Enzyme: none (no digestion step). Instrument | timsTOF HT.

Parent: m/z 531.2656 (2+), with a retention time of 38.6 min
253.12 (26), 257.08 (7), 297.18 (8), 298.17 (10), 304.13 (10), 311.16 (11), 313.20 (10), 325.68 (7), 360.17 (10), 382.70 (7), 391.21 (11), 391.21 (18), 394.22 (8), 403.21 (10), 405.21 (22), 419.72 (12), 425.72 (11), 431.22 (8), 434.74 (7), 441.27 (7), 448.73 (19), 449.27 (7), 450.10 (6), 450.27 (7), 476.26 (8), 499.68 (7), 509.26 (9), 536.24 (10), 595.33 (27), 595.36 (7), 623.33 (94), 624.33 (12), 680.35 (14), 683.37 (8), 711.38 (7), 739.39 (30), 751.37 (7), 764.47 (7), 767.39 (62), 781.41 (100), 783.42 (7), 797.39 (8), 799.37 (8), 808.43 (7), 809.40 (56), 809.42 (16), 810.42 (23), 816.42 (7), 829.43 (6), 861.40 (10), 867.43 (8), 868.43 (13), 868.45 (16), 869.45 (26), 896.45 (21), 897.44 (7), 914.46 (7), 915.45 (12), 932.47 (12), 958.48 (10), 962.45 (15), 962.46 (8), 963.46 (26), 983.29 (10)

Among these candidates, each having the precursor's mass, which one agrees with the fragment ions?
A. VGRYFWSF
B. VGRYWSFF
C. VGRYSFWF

VGRYFWSF (A).

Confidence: very high
Annotation: 781.41 (a6), 623.33 (b5), 809.40 (b6), 595.33 (a5), 253.12 (y2), 405.21 (b6(2+)), 896.45 (b7), 448.73 (b7(2+)), 962.45 (y7), 313.20 (b3), 476.26 (b4)